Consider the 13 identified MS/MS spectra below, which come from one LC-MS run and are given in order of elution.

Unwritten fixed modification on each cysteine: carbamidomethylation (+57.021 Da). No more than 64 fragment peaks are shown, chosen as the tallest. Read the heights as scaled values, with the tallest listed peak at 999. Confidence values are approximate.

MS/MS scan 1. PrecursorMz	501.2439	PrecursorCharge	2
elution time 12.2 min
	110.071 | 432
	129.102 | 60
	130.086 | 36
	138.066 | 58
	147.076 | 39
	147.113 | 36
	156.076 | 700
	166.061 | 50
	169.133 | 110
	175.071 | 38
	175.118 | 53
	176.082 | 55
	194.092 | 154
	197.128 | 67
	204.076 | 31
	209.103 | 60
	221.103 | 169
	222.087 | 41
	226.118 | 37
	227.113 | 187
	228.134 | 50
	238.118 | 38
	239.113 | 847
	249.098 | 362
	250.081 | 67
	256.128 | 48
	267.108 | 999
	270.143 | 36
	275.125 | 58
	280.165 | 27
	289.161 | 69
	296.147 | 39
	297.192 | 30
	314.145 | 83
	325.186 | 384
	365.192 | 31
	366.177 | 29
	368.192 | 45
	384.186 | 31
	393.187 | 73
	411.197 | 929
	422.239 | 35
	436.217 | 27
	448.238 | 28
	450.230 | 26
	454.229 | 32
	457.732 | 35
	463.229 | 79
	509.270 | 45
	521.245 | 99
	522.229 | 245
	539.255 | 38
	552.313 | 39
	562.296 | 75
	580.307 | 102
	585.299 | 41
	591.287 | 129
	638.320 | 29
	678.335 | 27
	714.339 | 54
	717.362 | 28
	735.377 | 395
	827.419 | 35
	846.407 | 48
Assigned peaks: b2 at 267.108; y4 at 411.197; a2 at 239.113; y1 at 156.076; imm(H) at 110.071; y7 at 735.377; int(PVQ) at 325.186; b2-H2O at 249.098; y5-NH3 at 522.229; y2 at 227.113; b5 at 591.287; int(PV-CO) at 169.133; int(PVQPSA) at 580.307; y5-H2O at 521.245; y3 at 314.145; b4 at 463.229; y4-H2O at 393.187; int(PV) at 197.128; y2-H2O at 209.103; y1-H2O at 138.066; int(VQ) at 228.134; int(PSA) at 256.128; b8 at 846.407; int(PVQPS) at 509.270; y7++ at 368.192; b5++ at 296.147; y5 at 539.255; int(PSA-H2O) at 238.118; int(QP) at 226.118; int(PVQP) at 422.239; int(EPVQ) at 454.229; int(QPSA) at 384.186; y6 at 638.320; y7-H2O at 717.362
Assignment: HEPVQPSAH (0.99)

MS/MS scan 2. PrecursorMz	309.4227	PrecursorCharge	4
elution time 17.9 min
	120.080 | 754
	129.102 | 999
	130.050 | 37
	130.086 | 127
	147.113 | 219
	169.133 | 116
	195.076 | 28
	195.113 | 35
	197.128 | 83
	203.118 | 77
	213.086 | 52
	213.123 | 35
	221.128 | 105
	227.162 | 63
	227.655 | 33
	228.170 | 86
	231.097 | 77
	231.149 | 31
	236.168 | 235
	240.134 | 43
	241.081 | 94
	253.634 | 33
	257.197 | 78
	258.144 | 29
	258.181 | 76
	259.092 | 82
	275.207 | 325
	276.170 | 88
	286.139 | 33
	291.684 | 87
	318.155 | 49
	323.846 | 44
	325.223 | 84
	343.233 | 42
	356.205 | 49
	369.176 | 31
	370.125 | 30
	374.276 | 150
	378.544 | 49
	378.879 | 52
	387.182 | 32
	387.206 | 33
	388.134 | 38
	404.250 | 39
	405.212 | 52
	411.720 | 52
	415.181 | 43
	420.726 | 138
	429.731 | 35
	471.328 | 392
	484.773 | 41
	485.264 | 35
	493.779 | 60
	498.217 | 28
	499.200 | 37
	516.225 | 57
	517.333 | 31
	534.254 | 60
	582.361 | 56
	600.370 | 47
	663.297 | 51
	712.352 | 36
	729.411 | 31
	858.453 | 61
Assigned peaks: y1-H2O at 129.102; imm(F) at 120.080; y4 at 471.328; y2 at 275.207; y4++ at 236.168; y1 at 147.113; y3 at 374.276; y7-H2O++ at 420.726; y1-NH3 at 130.086; int(PV-CO) at 169.133; a2 at 221.128; int(EE-H2O) at 241.081; int(FK) at 276.170; y5-H2O++ at 291.684; int(VK) at 228.170; int(PVK) at 325.223; int(PV) at 197.128; int(EE) at 259.092; y2-H2O at 257.197; int(EE-CO) at 231.097; y2-NH3 at 258.181; y7 at 858.453; int(FKEE) at 534.254; y8++ at 493.779; int(KEEE) at 516.225; y5-H2O at 582.361; y9+++ iso1 at 378.879; int(FKE) at 405.212; y6-H2O++ at 356.205; y9+++ at 378.544; b5++ at 318.155; y5 at 600.370; int(KE-H2O) at 240.134; y8-H2O++ at 484.773; int(EEE) at 388.134; y7++ at 429.731; y8-NH3++ at 485.264; b4++ at 253.634; y4-NH3++ at 227.655; y6 at 729.411; int(EEE-H2O) at 370.125; int(KE) at 258.144
Assignment: TFKEEEPVKK (0.99)

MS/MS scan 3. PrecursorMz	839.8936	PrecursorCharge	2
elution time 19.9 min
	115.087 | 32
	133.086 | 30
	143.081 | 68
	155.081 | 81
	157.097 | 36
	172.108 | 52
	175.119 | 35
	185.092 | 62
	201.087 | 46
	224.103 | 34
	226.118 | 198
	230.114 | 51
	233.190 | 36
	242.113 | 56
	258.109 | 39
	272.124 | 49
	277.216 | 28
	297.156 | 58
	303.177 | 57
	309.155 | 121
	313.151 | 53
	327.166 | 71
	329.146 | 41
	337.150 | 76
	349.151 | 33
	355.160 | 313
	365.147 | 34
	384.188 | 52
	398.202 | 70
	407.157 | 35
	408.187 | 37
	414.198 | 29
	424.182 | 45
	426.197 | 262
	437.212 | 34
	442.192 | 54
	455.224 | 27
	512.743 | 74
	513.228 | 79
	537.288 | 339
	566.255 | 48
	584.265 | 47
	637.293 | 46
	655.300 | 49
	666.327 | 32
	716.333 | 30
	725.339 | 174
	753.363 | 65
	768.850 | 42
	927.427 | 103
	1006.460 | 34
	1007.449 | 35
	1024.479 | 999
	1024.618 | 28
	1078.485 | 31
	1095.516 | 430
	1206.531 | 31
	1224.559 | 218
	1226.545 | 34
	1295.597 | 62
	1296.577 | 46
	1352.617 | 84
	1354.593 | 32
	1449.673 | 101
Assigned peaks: y10 at 1024.479; y11 at 1095.516; y5 at 537.288; int(PGAE) at 355.160; int(PGAEA) at 426.197; y12 at 1224.559; int(PGA) at 226.118; y15++ at 725.339; b4-H2O at 309.155; y9 at 927.427; y15 at 1449.673; y14 at 1352.617; int(PG) at 155.081; y10++ at 512.743; b4 at 327.166; b2 at 143.081; y7 at 753.363; y13 at 1295.597; int(SP) at 185.092; y3 at 303.177; int(SPG) at 242.113; int(ASPG) at 313.151; b5 at 384.188; b3 at 230.114; int(AEA) at 272.124; b8 at 655.300; b7-H2O at 566.255; b7 at 584.265; b8-H2O at 637.293; int(AE) at 201.087; y16++ at 768.850; int(GAEA) at 329.146; int(GAE) at 258.109; int(SP-CO) at 157.097; y10-NH3 at 1007.449; y1 at 175.119; b6-H2O at 437.212; int(SPG-H2O) at 224.103; y10-H2O at 1006.460; y6 at 666.327; a2 at 115.087; y11-NH3 at 1078.485; y15-H2O++ at 716.333; b6 at 455.224
Assignment: AASPGAEAPSSSEPHGAR (0.99)

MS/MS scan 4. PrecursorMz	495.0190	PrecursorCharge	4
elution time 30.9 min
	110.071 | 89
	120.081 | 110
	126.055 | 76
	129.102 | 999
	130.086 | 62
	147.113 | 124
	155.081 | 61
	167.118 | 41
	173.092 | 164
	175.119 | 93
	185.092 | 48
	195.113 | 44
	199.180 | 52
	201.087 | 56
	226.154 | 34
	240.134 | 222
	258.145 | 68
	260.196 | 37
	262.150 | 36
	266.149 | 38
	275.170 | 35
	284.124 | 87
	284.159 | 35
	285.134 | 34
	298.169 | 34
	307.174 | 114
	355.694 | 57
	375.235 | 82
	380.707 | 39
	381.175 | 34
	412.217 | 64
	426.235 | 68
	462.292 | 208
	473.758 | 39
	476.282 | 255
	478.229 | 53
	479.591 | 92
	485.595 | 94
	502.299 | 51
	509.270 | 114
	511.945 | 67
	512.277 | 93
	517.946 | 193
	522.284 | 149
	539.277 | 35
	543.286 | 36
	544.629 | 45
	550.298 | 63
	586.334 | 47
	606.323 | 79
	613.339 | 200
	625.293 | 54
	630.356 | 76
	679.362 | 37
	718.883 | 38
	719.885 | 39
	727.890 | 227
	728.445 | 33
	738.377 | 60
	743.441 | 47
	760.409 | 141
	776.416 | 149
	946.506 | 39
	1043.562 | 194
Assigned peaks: y4 at 476.282; y13++ at 727.890; int(EK-H2O) at 240.134; y5 at 613.339; y9 at 1043.562; y14+++ at 517.946; a2 at 173.092; y14++ at 776.416; y9++ at 522.284; y6 at 760.409; y5++ at 307.174; int(PPGEK) at 509.270; imm(F) at 120.081; y13+++ at 485.595; y1 at 175.119; imm(H) at 110.071; int(PGE) at 284.124; y3 at 375.235; int(PPPGEK) at 606.323; int(EK) at 258.145; b4 at 426.235; int(PGEK) at 412.217; y15+++ at 550.298; int(PG) at 155.081; b2 at 201.087; int(PPPGE) at 478.229; int(PS) at 185.092; y10++ at 586.334; int(PP) at 195.113; int(PP-CO) at 167.118; y8++ at 473.758; y8 at 946.506; y6++ at 380.707; y13-H2O++ at 718.883; int(PSV-H2O) at 266.149; y12++ at 679.362; y2 at 262.150; int(PSV) at 284.159; int(KP) at 226.154; int(PPGE) at 381.175; y5-H2O++ at 298.169; int(FH) at 285.134
Assignment: AEKPPPGEKPSVFHTLSR (0.99)

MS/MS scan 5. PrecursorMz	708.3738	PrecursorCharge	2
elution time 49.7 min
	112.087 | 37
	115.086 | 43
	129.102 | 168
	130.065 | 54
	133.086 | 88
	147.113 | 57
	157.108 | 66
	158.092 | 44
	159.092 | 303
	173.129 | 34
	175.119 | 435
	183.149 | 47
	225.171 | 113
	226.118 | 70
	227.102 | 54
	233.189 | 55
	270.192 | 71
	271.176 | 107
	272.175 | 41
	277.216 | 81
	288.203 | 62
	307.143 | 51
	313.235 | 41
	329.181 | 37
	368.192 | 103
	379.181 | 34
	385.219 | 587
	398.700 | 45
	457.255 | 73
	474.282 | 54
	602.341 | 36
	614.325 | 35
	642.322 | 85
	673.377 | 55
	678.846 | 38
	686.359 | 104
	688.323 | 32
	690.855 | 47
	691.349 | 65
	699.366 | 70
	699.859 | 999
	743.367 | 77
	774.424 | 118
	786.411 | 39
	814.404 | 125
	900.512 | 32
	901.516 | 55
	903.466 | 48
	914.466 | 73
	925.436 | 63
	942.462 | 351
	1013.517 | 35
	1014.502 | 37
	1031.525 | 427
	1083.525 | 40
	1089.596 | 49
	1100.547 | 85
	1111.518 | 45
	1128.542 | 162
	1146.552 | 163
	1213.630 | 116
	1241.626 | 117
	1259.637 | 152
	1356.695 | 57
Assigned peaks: precursor-NH3++ at 699.859; b3 at 385.219; y1 at 175.119; y8 at 1031.525; b8 at 942.462; imm(W) at 159.092; y9 at 1146.552; b9 at 1128.542; y10 at 1259.637; b7 at 814.404; y6 at 774.424; b10 at 1241.626; a10 at 1213.630; y2-NH3 at 271.176; b3-NH3 at 368.192; b5 at 642.322; a9 at 1100.547; b6 at 743.367; y3-NH3 at 457.255; a8 at 914.466; b2 at 270.192; precursor-H2O++ at 699.366; y1-H2O at 157.108; b8-NH3 at 925.436; y2 at 288.203; y5 at 673.377; y3 at 474.282; y7 at 903.466; b9-NH3 at 1111.518; b7-H2O++ at 398.700; y1-NH3 at 158.092; a7 at 786.411; imm(R-NH3) at 112.087; y8-NH3 at 1014.502; y4 at 602.341; a5 at 614.325; y8-H2O at 1013.517
Assignment: RLDQETAQWLR (0.99)

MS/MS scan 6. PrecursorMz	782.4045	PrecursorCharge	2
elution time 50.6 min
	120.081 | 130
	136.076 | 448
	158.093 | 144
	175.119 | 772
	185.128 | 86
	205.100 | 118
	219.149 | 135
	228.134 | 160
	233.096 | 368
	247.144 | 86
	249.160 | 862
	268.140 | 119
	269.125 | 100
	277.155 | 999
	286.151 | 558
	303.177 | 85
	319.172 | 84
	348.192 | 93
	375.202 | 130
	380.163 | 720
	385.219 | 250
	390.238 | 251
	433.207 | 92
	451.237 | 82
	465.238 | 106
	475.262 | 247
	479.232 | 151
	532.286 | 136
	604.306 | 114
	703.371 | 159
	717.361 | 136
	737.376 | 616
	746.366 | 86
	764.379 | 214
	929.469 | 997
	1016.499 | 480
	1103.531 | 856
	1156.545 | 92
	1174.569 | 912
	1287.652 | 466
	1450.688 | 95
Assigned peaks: b2 at 277.155; y9 at 929.469; y12 at 1174.569; a2 at 249.160; y11 at 1103.531; y1 at 175.119; y10 at 1016.499; y13 at 1287.652; imm(Y) at 136.076; b3 at 390.238; y5 at 475.262; y7 at 703.371; y1-NH3 at 158.093; y6 at 604.306; y9++ at 465.238; int(YLA) at 348.192; int(LA) at 185.128; y3 at 319.172
Assignment: IYLASSPEVEGVSGR (0.99)

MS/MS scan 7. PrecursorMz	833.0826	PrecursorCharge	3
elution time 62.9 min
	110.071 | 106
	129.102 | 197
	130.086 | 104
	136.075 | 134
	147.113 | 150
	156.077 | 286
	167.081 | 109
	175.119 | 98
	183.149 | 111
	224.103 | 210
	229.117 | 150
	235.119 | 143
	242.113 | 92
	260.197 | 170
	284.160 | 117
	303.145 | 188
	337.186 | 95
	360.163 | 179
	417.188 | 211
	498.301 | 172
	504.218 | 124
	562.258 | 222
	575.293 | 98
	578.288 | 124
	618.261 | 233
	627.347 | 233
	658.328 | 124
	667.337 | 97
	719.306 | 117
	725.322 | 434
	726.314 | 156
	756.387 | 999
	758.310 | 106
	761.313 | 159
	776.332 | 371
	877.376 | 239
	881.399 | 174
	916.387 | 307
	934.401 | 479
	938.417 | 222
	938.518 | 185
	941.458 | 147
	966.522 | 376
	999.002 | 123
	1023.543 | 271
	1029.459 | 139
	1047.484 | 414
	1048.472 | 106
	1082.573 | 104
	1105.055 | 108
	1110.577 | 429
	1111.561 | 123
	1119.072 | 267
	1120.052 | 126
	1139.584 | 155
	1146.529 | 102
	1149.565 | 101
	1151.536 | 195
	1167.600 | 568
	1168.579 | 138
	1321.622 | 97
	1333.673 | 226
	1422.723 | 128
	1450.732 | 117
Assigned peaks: b6 at 756.387; b11 at 1167.600; y11 at 934.401; b10 at 1110.577; y12 at 1047.484; b8 at 966.522; y9 at 776.332; y11-H2O at 916.387; y1 at 156.077; b9 at 1023.543; y10 at 877.376; b5 at 627.347; y7 at 618.261; b13-H2O at 1333.673; y4 at 417.188; int(SGP-H2O) at 224.103; y2 at 303.145; y3 at 360.163; b4 at 498.301; int(EV) at 229.117; y5 at 504.218; int(PSV) at 284.160; y8 at 719.306; imm(H) at 110.071; b11-H2O++ at 575.293; b13-H2O++ at 667.337; int(SGP) at 242.113
Assignment: RLEVEEPLGSGPSVLGTGTGGSGGFH (0.99)

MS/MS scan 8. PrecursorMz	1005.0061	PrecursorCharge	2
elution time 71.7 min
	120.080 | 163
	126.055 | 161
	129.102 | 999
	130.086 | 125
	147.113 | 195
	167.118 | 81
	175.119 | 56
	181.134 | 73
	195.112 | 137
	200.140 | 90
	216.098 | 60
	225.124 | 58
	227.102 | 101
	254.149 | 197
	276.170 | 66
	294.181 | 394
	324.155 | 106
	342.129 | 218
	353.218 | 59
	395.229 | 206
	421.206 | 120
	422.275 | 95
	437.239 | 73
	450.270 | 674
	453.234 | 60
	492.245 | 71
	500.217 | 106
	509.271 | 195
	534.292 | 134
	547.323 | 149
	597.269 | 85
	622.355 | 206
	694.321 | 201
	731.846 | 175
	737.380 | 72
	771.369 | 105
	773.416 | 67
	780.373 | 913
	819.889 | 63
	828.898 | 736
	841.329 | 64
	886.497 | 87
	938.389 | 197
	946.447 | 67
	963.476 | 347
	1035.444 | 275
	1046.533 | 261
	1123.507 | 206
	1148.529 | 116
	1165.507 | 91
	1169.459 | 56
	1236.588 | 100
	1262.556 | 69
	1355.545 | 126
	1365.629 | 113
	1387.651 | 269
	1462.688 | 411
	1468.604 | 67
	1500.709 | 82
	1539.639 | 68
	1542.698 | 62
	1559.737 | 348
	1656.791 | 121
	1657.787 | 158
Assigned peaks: y1-H2O at 129.102; y13++ at 780.373; y14++ at 828.898; b4 at 450.270; y12 at 1462.688; y2 at 294.181; y13 at 1559.737; y8 at 963.476; b12 at 1387.651; b9 at 1046.533; int(PED) at 342.129; y5 at 622.355; y9 at 1123.507; y3 at 395.229; int(PPPELC) at 694.321; y4 at 509.271; y1 at 147.113; y12++ at 731.846; imm(F) at 120.080; y14 iso1 at 1657.787; b5 at 547.323; int(PP) at 195.112; int(PPPEL) at 534.292; y1-NH3 at 130.086; y14 at 1656.791; int(PPPE) at 421.206; y11 at 1365.629; int(PPE) at 324.155; int(PELC) at 500.217; y13-H2O++ at 771.369; int(PE) at 227.102; y10 at 1236.588; a4 at 422.275; b8 at 886.497; int(PPELC) at 597.269; int(PP-CO) at 167.118; int(PPEL) at 437.239; y6 at 737.380; y4-NH3 at 492.245; b7 at 773.416; y8-NH3 at 946.447; y2-H2O at 276.170; y14-H2O++ at 819.889; y13-NH3 at 1542.698; int(NT) at 216.098; b3 at 353.218; b2 at 225.124
Assignment: (pyro)-QLKPPPELCPEDINTFK (0.99)

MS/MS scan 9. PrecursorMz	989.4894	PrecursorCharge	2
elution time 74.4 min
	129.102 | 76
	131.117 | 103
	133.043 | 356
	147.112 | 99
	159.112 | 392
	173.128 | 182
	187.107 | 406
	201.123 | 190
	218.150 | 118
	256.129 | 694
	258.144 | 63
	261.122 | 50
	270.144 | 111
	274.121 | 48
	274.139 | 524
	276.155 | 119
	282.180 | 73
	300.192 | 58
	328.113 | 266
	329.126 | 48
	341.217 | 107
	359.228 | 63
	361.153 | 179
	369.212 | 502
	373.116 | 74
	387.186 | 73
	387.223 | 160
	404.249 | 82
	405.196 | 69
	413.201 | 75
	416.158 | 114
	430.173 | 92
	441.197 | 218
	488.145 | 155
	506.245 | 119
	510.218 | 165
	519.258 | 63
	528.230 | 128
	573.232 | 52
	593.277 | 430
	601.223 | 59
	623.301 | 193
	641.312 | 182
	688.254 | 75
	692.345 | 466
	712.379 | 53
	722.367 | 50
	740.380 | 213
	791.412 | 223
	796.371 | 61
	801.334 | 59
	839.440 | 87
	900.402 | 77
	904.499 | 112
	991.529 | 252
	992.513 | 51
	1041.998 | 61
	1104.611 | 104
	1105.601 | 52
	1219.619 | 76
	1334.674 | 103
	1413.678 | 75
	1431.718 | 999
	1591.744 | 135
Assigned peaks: y13 at 1431.718; b3-H2O at 256.129; b3 at 274.139; b4-H2O at 369.212; y6 at 692.345; y5 at 593.277; b2 at 187.107; a2 at 159.112; imm(C(cam)) at 133.043; int(PDD) at 328.113; y9 at 991.529; y7 at 791.412; int(PDDL) at 441.197; int(SL) at 201.123; int(PDDLSL) at 641.312; int(SL-CO) at 173.128; int(SLC) at 361.153; b4 at 387.223; int(CPDD) at 488.145; y14 at 1591.744; int(PDDLS) at 528.230; y2 at 276.155; y4 at 506.245; y8 at 904.499; y10 at 1104.611; y12 at 1334.674; y1 at 147.112; y1-H2O at 129.102; int(CPD) at 373.116; y3-H2O at 387.186; int(VSL-H2O) at 282.180; y3 at 405.196; a4 at 359.228; y2-H2O at 258.144; y14++ at 796.371; int(VSL) at 300.192; int(LC) at 274.121
Assignment: SVSLCPDDLSLVVSTEEK (0.99)

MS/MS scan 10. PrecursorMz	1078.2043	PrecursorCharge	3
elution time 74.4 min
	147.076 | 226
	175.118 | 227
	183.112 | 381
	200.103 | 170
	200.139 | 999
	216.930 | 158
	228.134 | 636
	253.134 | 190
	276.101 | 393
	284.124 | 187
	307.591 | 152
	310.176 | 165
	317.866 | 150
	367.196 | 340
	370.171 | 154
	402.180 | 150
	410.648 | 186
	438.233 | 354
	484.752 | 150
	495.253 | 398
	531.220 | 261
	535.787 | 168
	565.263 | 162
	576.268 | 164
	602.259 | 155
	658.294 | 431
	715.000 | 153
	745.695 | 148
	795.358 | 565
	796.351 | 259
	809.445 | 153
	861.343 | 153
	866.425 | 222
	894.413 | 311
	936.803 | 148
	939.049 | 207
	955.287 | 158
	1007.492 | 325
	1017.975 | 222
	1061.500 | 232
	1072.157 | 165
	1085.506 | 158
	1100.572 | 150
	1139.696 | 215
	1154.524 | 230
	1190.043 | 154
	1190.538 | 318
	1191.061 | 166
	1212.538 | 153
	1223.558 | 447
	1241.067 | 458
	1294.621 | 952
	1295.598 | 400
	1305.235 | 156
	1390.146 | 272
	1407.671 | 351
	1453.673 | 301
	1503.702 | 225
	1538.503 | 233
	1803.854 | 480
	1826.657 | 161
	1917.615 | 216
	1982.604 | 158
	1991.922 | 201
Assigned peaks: a2 at 200.139; y11 at 1294.621; b2 at 228.134; y6 at 795.358; y16 at 1803.854; y10 at 1223.558; y5 at 658.294; y25-H2O++ at 1295.598; b6-NH3 at 495.253; y2 at 276.101; b5-NH3 at 438.233; y12 at 1407.671; b4-NH3 at 367.196; y8 at 1007.492; y23++ iso1 at 1190.538; y7 at 894.413; y29++ at 1453.673; y20++ at 1061.500; y22++ at 1154.524; y19++ at 1017.975; int(PEG) at 284.124; b3-NH3 at 310.176; y23++ at 1190.043
Assignment: QVVGAGLQTAGESGSSPEGLLASELVHRPEPC (0.90)

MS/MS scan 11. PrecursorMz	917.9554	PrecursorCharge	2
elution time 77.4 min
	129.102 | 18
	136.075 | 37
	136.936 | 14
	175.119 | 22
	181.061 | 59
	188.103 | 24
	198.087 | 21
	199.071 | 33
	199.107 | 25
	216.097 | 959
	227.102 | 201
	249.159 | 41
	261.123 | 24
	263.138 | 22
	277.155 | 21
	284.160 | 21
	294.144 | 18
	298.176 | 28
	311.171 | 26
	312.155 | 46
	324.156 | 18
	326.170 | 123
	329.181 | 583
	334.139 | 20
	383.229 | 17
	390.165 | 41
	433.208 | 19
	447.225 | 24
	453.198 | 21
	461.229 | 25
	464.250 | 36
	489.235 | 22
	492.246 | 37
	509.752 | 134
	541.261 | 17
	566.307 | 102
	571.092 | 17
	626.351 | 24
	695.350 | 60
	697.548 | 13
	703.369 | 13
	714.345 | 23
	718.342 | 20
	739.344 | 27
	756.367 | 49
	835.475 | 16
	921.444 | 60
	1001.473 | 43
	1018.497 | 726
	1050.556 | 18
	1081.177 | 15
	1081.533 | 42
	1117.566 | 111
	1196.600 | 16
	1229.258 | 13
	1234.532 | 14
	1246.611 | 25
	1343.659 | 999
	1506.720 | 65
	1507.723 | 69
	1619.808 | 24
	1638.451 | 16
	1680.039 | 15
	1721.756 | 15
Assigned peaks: y11 at 1343.659; b2 at 216.097; y8 at 1018.497; b3 at 329.181; int(PE) at 227.102; y8++ at 509.752; int(PEV) at 326.170; y9 at 1117.566; y4 at 566.307; y12 iso1 at 1507.723; y12 at 1506.720; y7 at 921.444; y5 at 695.350; int(PPEEFR) at 756.367; b3-NH3 at 312.155; y8-NH3 at 1001.473; int(LY-CO) at 249.159; int(YPE) at 390.165; b4 at 492.246; imm(Y) at 136.075; a4 at 464.250; b2-NH3 at 199.071; b3-H2O at 311.171; y10 at 1246.611; int(PE-CO) at 199.107; y7++ at 461.229; int(YP) at 261.123; a2 at 188.103; y13 at 1619.808; int(YPEV) at 489.235; y2 at 263.138; b2-H2O at 198.087; int(LY) at 277.155; int(PPEE) at 453.198; b6 at 718.342; int(PPE) at 324.156
Assignment: SQLYPEVPPEEFRPF (0.99)

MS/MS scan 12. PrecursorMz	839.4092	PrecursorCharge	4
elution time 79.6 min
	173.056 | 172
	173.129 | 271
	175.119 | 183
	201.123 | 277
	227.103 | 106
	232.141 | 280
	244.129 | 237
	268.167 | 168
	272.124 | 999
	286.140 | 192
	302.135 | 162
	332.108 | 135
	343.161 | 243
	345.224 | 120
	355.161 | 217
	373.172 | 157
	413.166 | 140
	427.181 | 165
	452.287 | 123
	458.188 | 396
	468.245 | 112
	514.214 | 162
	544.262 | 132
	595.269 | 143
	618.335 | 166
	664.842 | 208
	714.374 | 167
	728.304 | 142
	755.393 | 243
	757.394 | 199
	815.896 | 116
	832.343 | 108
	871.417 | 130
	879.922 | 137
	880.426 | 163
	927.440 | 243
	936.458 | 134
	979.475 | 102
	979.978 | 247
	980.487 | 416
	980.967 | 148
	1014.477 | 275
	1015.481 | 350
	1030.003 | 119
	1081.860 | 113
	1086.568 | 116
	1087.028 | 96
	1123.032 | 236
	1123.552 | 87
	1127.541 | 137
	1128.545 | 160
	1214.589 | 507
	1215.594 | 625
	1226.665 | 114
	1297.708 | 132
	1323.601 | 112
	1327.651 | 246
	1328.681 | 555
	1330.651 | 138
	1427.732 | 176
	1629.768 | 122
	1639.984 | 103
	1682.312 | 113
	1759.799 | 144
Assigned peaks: y11 iso1 at 1215.594; y11 at 1214.589; y9 iso1 at 1015.481; y2 at 232.141; y9 at 1014.477; y8 at 927.440; y6 at 755.393; y14++ at 757.394; y1 at 175.119; y5 at 618.335; y10 iso1 at 1128.545; y10 at 1127.541; y3 at 345.224; y18++ at 979.475
Assignment: (ac)-LGNVTADKDGVADVSIEDSVISLSGDHCIIGR (0.90)

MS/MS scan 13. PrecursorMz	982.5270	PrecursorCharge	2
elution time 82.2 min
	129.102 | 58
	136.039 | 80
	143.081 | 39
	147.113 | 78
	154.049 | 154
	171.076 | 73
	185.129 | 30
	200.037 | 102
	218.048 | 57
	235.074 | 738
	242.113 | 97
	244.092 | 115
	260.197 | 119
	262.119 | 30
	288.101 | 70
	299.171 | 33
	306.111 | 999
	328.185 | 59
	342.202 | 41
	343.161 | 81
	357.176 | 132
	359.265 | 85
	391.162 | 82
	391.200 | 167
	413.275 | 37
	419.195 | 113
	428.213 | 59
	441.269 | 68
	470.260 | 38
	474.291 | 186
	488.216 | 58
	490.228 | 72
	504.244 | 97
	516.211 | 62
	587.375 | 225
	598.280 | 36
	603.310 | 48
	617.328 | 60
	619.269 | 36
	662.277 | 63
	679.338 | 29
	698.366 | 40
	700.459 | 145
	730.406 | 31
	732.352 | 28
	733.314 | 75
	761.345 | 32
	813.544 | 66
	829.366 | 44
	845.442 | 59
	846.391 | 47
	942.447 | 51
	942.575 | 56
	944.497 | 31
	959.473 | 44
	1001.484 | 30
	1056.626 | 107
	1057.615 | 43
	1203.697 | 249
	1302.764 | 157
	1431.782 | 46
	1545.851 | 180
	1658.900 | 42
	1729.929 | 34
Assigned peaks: b3 at 306.111; b2 at 235.074; y10 at 1203.697; y5 at 587.375; y4 at 474.291; y13 at 1545.851; a4 at 391.200; y11 at 1302.764; y6 at 700.459; int(INE) at 357.176; y2 at 260.197; int(NE) at 244.092; b4 at 419.195; y9 at 1056.626; b3-CH4SO at 242.113; int(FNEL) at 504.244; y3 at 359.265; int(FNE) at 391.162; int(NEV) at 343.161; y1 at 147.113; b2-CH4SO at 171.076; int(NEVF) at 490.228; b3-H2O at 288.101; int(ILDV) at 441.269; y7 at 813.544; b6 at 662.277; b5-NH3 at 516.211; int(LDV) at 328.185; int(AINE) at 428.213; y1-H2O at 129.102; int(ILD) at 342.202; int(NELI) at 470.260; b6-CH4SO at 598.280; int(AIN) at 299.171; b7 at 761.345; int(FN) at 262.119; int(AI) at 185.129
Assignment: SM(ox)AINEVFNELILDVLK (0.99)

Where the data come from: The biological source of the sample is Homo sapiens. The sample: clinical group: histologically normal; time: adult; material: B cells; extract: basic reversed-phase peptide fractionation; method: basic reversed-phase fractionation, LTQ Orbitrap Elite; fraction: 10. Peptide fragmentation: HCD.